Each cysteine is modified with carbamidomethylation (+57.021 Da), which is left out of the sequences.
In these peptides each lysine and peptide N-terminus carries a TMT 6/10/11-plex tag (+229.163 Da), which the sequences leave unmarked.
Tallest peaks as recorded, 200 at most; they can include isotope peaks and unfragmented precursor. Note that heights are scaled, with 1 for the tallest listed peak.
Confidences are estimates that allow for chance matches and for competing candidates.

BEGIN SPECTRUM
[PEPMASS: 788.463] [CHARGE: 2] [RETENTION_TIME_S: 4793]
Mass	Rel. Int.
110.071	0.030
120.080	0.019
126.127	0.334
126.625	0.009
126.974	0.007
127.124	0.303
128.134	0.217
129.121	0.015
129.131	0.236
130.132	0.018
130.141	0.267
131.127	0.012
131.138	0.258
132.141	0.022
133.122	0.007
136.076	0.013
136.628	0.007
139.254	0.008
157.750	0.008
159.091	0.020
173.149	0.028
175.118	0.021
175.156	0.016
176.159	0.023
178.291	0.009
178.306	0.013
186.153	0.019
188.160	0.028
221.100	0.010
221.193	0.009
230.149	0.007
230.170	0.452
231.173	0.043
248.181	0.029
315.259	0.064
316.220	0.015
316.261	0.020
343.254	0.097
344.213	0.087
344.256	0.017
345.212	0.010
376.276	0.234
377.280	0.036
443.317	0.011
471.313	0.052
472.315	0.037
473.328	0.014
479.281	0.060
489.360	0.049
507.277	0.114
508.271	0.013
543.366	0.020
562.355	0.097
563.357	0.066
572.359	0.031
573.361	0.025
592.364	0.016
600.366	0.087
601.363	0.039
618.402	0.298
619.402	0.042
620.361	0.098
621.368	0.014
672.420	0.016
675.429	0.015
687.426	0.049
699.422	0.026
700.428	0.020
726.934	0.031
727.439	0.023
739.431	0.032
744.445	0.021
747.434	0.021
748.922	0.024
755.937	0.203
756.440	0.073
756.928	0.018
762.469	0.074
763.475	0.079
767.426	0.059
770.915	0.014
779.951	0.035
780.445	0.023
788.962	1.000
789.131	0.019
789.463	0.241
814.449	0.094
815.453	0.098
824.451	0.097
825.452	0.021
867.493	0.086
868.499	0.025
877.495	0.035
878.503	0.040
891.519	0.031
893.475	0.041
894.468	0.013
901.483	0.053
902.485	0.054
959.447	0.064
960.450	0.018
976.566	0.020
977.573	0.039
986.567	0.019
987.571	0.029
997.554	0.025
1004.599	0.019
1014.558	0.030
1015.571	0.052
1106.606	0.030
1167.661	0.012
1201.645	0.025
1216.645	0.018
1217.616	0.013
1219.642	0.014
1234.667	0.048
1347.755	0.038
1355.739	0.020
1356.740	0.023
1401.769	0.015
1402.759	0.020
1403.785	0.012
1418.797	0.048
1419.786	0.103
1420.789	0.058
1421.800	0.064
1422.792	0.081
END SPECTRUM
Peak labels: {"126.127": "reporter", "127.124": "reporter", "128.134": "reporter", "129.131": "reporter", "130.132": "reporter", "130.141": "reporter", "131.138": "reporter", "132.141": "reporter isotope", "159.091": "imm(W)", "230.170": "whole tag", "231.173": "whole tag isotope", "315.259": "a1", "316.261": "a1 isotope", "343.254": "b1", "344.256": "b1 isotope", "376.276": "y1", "377.280": "y1 isotope", "443.317": "a2", "471.313": "b2", "562.355": "y2", "563.357": "y2 isotope", "572.359": "a3", "699.422": "b4", "700.428": "b4 isotope", "762.469": "y4", "779.951": "parent-NH3 2+", "814.449": "b5", "815.453": "b5 isotope", "877.495": "y5", "901.483": "b6", "902.485": "b6 isotope", "976.566": "y6", "986.567": "a7", "1014.558": "b7", "1216.645": "y8-NH3"}
Rank 1: LQEVDSLWK (prob. 0.99)
Modifications: only the fixed ones
Formula: C67[13C]8H120N14[15N]2O20
Observed mass: 1574.911 Da

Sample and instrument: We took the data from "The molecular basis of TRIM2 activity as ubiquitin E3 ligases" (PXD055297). Organisms in this study: Homo sapiens and Mus musculus. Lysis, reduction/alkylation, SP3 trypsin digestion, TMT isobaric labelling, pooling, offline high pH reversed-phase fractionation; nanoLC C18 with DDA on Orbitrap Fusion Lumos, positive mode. Sample conditions: method: TMT isobaric labelling, high pH reversed-phase fractionation, nanoLC-MS/MS DDA; fraction: fraction 3. Digestion protease: trypsin. Tandem mass spectra were obtained by HCD.